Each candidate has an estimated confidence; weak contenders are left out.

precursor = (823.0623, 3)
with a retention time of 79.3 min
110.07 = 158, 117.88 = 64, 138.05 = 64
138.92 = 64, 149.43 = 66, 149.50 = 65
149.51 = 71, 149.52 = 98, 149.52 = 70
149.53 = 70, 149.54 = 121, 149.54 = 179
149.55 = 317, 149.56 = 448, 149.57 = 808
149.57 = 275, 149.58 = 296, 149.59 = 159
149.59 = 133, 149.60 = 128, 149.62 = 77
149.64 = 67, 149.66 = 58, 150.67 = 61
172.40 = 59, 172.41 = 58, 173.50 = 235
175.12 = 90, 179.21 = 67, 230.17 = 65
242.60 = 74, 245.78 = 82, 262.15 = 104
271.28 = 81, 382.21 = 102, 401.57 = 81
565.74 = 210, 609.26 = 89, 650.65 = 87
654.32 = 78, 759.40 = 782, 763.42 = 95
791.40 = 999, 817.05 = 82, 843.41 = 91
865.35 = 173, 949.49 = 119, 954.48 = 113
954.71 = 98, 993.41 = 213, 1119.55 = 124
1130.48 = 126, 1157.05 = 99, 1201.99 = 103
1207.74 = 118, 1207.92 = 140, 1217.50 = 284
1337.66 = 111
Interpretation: [TMTpro]-LSEEADSTISHQEESEESR
Match confidence: probable
Other possibilities: nothing close
Chemical formula: C93[13C]7H160N26[15N]2O44 | Bonds covered: 8 of 18 | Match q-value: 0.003 | Source protein: Protein ITPRID2 (Itprid2, Q922B9) | Location: 378-396 | Organism: Mus musculus | Measured neutral mass: 2466.165 Da
Fragment matches:
* 110.07 = H immonium
* 175.12 = y1
* 262.15 = y2
* 565.74 = y9^2
* 609.26 = y10^2
* 763.42 = b4
* 817.05 = precursor-H2O^3
* 865.35 = y7
* 949.49 = b6
* 993.41 = y8
* 1119.55 = b8-H2O
* 1130.48 = y9
* 1217.50 = y10
* 1337.66 = b10

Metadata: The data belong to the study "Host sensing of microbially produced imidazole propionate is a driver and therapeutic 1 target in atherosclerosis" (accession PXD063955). The sample analysed here came from Mus musculus. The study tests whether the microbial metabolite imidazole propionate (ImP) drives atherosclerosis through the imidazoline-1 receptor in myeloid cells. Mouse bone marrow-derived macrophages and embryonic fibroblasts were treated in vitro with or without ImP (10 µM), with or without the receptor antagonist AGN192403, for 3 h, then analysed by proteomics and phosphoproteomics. Proteins were subjected to digestion with trypsin. Instrument and fragmentation method: Orbitrap Fusion, HCD.